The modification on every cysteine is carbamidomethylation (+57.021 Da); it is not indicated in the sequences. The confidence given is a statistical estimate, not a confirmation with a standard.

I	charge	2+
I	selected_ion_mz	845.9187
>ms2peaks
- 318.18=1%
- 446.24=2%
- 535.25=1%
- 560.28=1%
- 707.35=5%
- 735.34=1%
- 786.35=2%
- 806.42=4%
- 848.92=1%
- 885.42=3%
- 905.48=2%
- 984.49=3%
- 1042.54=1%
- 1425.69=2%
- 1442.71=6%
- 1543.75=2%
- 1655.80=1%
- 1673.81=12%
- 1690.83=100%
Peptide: FTTNANHVVFNGAGNK
Estimated probability: 0.99
Formula: C74H111N23O23
Mass error: +0.3 ppm
Cleavages seen: 10 of 15
From protein: WD repeat and HMG-box DNA-binding protein 1 (Wdhd1, P59328)
Location: 93-108
Measured neutral mass: 1689.823 Da
Fragment matches: 318.18 -> y3; 446.24 -> y5; 535.25 -> b5; 560.28 -> y6; 707.35 -> y7; 786.35 -> b7; 806.42 -> y8; 885.42 -> b8; 905.48 -> y9; 984.49 -> b9; 1042.54 -> y10; 1425.69 -> y14-17; 1442.71 -> y14; 1543.75 -> y15; 1690.83 -> parent

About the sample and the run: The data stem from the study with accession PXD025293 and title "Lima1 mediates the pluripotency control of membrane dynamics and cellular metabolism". Biological source: Mus musculus. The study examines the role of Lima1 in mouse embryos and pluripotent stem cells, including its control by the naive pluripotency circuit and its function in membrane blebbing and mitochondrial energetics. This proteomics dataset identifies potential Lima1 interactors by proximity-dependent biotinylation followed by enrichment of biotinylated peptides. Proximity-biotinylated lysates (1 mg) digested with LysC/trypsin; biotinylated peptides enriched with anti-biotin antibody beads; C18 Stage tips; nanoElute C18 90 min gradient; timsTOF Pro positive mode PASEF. Conditions of this sample: treatment: proximity-dependent biotinylation of Lima1 interactors; extract: anti-biotin antibody enrichment of biotinylated peptides. The proteins underwent trypsin digestion. The instrument used was timsTOF Pro. Charge deconvolution was applied to those fragments whose charge was readable.